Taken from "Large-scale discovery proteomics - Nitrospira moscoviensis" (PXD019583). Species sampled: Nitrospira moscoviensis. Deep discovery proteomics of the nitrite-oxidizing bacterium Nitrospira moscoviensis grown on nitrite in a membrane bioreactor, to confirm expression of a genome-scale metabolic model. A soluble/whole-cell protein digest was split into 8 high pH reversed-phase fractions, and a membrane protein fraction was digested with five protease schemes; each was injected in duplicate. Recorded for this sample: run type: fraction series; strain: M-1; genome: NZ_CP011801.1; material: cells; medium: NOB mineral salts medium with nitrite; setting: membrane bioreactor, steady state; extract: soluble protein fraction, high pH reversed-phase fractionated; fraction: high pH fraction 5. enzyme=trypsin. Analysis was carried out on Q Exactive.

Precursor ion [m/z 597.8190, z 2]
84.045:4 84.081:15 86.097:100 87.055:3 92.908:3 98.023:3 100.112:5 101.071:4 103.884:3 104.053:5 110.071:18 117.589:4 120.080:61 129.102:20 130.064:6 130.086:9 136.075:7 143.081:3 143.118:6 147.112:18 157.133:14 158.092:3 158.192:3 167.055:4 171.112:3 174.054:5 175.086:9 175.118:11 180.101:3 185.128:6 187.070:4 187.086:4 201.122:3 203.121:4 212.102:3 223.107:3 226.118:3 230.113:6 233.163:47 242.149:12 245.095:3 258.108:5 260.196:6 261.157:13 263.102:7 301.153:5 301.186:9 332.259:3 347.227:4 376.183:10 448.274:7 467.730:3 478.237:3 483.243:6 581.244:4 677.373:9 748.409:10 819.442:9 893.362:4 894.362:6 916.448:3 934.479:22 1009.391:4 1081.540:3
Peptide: LFDAATQTSIK (prob. 99%)
PTMs: none
Formula: C53H87N13O18
Mass error: -4.8 ppm
Share of listed intensity explained: 67%
Backbone bonds with an ion: 9 of 10
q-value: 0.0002
Source protein: Transcription-repair-coupling factor (mfd, A0A0K2GJ73)
Protein positions: 214-224
Protein's organism: Nitrospira moscoviensis
Neutral mass: 1193.623 Da
Peaks accounted for:
immonium L/I 86.10
immonium F 120.08
a2 233.16
y9 934.48
y1-H2O 129.10
y1 147.11
immonium K-NH3 84.08
b2 261.16
y7 748.41
b3 376.18
y6 677.37
y1-NH3 130.09
y8 819.44
internal FD 263.10
y4 448.27
y2 260.20
internal TQ 230.11
internal DAA 258.11
y3 347.23
immonium Q 101.07
internal DA 187.07
immonium Q-NH3 84.05
y10 1081.54
internal TQ-H2O 212.10
y9-H2O 916.45
internal SI 201.12
internal AA 143.08